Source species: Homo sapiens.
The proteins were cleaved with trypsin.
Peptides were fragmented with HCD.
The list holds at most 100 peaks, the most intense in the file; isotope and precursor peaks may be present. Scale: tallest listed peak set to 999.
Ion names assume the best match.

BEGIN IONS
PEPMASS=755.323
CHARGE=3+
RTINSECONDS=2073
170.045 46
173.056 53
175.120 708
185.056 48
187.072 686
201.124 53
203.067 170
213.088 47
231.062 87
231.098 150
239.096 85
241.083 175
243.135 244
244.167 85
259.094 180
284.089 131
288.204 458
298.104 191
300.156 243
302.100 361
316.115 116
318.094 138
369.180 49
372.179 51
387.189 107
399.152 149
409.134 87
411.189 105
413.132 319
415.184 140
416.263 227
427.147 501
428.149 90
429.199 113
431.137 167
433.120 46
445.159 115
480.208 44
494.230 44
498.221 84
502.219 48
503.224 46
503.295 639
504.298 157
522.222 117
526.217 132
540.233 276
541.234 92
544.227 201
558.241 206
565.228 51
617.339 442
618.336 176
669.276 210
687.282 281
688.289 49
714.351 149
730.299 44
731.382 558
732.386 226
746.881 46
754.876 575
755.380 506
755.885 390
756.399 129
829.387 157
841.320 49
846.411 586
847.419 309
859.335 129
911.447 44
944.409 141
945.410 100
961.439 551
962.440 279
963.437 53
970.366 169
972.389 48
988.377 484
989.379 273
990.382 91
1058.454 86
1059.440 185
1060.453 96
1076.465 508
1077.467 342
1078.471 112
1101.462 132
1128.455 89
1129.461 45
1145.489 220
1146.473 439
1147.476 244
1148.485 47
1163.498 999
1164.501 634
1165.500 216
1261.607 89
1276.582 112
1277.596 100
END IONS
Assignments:
y_1 +R	175.120
y_2 +I	288.204
y_3 +Q	416.263
y_4 +S	503.295
y_5 +N	617.339
y_6 +N	731.382
y_7 +D	846.411
y_8 +D	961.439
y_9 +D	1076.465
y_10 +S	1163.498
y_11 +I	1276.582
b_2 +EE	259.094
b_3 +G	316.115
b_4 +E	445.159
b_5 +L	558.241
b_6 +E	687.282
b_8 +DG	859.335
b_9 +E	988.377
b_10 +I	1101.462
y_6-NH3	714.351
y_7-NH3	829.387
y_8-NH3	944.409
y_9-H2O	1058.454
y_9-NH3	1059.440
y_10-H2O	1145.489
y_10-NH3	1146.473
b_2-H2O	241.083
b_3-H2O	298.104
b_4-H2O	427.147
b_5-H2O	540.233
b_6-H2O	669.276
b_8-H2O	841.320
b_9-H2O	970.366
a_2	231.098
int(DG)	173.056
int(SD-H2O)	185.056
int(EG)	187.072
int(IS)	201.124
int(SD)	203.067
int(DD)	231.062
int(EL)	243.135
int(EDG-H2O)	284.089
int(GEL)	300.156
int(EDG)	302.100
int(SDD)	318.094
int(ELE)	372.179
int(GEIS)	387.189
int(LEDG)	415.184
int(EGEL)	429.199
int(SDDD)	433.120
b_4-H2O isotope	428.149
y_4 isotope	504.298
b_5-H2O isotope	541.234
b_6 isotope	688.289
y_6 isotope	732.386
y_7 isotope	847.419
y_8-NH3 isotope	945.410
y_8 isotope	962.440
y_8 2nd isotope	963.437
b_9 isotope	989.379
b_9 2nd isotope	990.382
y_9 isotope	1077.467
y_9 2nd isotope	1078.471
y_10-NH3 isotope	1147.476
y_10-NH3 2nd isotope	1148.485
y_10 isotope	1164.501
y_10 2nd isotope	1165.500
y_11 isotope	1277.596
Peptide: EEGELEDGEISDDDNNSQIR (0.99)
Mods: none
Theoretical neutral mass: 2262.9360 Da
Precursor neutral mass: 2262.947 Da